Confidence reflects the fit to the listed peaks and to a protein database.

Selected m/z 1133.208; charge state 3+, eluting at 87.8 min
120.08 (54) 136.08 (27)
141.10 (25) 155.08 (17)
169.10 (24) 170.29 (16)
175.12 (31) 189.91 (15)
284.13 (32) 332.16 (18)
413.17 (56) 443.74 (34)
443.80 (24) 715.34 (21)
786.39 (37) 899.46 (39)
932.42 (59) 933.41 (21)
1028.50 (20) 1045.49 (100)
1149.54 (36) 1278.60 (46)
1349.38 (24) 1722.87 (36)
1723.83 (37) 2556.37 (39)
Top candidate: EMSGRLEEIPGEEAFPAYLESYIATFYER 90%
Modified residues: none
Elemental formula: C154H225N35O50S
Monoisotopic mass: 3396.5860 Da
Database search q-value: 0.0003
Annotated peaks: 120.08 [immonium F], 136.08 [immonium Y], 141.10 [internal PA-CO], 155.08 [internal PG], 169.10 [internal PA], 175.12 [y1], 284.13 [internal PGE], 332.16 [internal PAY], 413.17 [internal PGEE], 715.34 [y5], 786.39 [y6], 899.46 [y7], 932.42 [b8], 1045.49 [b9], 1149.54 [y9], 1278.60 [y10], 1722.87 [y14]

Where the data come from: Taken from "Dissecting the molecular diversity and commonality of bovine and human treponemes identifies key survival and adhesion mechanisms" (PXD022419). Digested with trypsin. The instrument used was Q Exactive.